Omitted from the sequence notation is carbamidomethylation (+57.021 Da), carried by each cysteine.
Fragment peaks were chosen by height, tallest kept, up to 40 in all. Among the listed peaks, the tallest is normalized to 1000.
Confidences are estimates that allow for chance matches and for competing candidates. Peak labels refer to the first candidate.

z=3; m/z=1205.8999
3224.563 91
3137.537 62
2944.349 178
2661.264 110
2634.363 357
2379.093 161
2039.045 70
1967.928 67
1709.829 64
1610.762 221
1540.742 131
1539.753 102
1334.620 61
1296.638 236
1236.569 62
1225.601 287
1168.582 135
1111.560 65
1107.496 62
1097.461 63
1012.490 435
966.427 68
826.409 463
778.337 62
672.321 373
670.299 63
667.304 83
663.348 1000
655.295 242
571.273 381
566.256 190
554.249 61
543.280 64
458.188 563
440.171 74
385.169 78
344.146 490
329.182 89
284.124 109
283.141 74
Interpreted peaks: y6 at 663.35; y7 +Y at 826.41; y8 +W at 1012.49; y9 +V at 1111.56; y10 +G at 1168.58; y11 +G at 1225.60; y12 +A at 1296.64; y15 +ANE at 1610.76; y16 +V at 1709.83; y25 at 2661.26; b3 +(fo)-SVE at 344.15; b4 +N at 458.19; b5 +I at 571.27; b6 +T at 672.32; b13 at 1334.62; b5-NH3 at 554.25; b6-NH3 at 655.30; a5 at 543.28; int. PAN at 283.14; int. PAD at 284.12; int. NIT at 329.18; int. PADPAN at 566.26
Peptide call: (fo)-SVENITPADPANPDSIEQVANEAGGVWYPNSAFK, probability 80%; or S(fo)VENITPADPANPDSIEQVANEAGGVWYPNSAFK, probability 5%
Localization is not certain.
Protein: Biotin carboxylase (SMACR_09567, A0A8S8ZG96)
Residues: 1921-1954
Organism: Sordaria macrospora
Observed mass: 3614.678 Da

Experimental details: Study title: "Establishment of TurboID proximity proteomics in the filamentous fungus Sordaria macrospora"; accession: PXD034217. Organism of origin: Sordaria macrospora. Recorded for this sample: material: mycelium; medium: Sordaria Westergaard's medium with 50 nM biotin and 40 mg/L arginine; time: 4 days growth; treatment: biotin boost 10 µM, 30 min; extract: biotin affinity purification (Strep-Tactin). The proteins were cleaved with trypsin. Instrument | Q Exactive HF. Peaks come from MaxQuant's processed lists, in which most multiply charged fragments are given as 1+.